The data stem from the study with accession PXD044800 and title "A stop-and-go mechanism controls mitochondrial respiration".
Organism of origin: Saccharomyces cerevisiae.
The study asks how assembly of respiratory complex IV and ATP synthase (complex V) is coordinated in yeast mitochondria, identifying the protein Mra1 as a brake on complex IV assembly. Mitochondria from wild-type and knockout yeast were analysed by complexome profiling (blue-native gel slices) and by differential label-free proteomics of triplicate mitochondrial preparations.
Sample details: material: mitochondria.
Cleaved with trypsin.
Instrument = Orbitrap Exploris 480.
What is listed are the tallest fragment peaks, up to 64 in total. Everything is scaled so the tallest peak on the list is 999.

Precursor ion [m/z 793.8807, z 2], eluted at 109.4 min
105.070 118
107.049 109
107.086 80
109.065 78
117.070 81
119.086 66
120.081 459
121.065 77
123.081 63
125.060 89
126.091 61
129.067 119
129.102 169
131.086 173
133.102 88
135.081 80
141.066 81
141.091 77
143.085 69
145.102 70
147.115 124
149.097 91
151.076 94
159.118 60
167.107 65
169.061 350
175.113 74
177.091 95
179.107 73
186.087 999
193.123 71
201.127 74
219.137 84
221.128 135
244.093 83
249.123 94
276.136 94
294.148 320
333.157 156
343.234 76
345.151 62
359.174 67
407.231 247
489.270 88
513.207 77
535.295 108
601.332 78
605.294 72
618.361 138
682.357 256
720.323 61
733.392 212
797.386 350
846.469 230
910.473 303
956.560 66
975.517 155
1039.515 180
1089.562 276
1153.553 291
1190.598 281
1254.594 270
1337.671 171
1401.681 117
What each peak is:
147.115  y(1) +K
294.148  y(2) +M[Oxidation]
407.231  y(3) +L
535.295  y(4) +Q
682.357  y(5) +F
797.386  y(6) +D
910.473  y(7) +L
1039.515  y(8) +E
1153.553  y(9) +N
1254.594  y(10) +T
1401.681  y(11) +F
186.087  b(2) +GQ
333.157  b(3) +F
129.102  y(1)-H2O
276.136  y(2)-H2O
343.234  y(3)-CH4SO
618.361  y(5)-CH4SO
733.392  y(6)-CH4SO
846.469  y(7)-CH4SO
975.517  y(8)-CH4SO
1089.562  y(9)-CH4SO
1190.598  y(10)-CH4SO
1337.671  y(11)-CH4SO
169.061  b(2)-NH3
221.128  int FT-CO
244.093  int NE
249.123  int FT
120.081  immonium F
Call: GQFTNELDFQLM[Oxidation]K
Confidence in the match: near certain
Calculated mass: 1585.7446 Da
Backbone bonds with an ion: 11 of 12
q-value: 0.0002
Protein match: Protein PET54 (PET54, P10834)
Taxon: Saccharomyces cerevisiae
Measured neutral mass: 1585.747 Da